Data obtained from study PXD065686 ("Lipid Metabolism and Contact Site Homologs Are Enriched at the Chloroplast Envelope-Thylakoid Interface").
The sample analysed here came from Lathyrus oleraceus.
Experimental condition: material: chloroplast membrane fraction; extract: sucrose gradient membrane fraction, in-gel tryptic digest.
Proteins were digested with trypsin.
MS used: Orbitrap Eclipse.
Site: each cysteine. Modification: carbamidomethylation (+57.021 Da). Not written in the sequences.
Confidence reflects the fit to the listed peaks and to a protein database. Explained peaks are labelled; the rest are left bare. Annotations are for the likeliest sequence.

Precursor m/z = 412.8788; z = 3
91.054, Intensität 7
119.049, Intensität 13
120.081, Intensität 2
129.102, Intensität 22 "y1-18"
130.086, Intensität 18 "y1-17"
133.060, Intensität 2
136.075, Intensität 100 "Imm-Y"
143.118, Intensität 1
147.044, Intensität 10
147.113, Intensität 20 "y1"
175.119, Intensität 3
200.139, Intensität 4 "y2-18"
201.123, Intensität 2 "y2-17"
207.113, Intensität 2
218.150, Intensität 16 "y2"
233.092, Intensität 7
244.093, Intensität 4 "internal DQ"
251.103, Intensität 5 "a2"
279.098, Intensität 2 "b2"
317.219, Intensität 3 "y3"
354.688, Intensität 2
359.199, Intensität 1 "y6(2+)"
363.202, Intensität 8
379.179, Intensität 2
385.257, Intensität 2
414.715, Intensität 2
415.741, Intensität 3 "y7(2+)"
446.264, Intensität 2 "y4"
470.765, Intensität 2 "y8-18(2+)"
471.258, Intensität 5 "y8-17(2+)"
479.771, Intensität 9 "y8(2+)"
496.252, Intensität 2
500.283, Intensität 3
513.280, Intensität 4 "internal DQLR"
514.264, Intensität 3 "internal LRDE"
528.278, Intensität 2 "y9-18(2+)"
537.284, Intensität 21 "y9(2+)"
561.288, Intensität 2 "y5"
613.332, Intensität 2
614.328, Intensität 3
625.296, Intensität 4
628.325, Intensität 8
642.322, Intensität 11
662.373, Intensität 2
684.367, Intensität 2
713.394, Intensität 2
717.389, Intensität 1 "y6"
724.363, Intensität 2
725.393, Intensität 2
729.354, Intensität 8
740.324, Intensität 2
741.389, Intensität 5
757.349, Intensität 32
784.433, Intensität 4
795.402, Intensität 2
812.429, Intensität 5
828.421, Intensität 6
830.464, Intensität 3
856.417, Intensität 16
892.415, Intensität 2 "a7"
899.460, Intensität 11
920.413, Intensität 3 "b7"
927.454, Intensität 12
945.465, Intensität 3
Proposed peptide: YDQLRDEVAK
ID confidence: 0.99
Modified residues: none; Precursor mass error: -0.0 ppm; Explained intensity: 54%; Cleavages seen: 9 of 9; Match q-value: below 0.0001; Protein's organism: Pisum sativum; Measured neutral mass: 1235.615 Da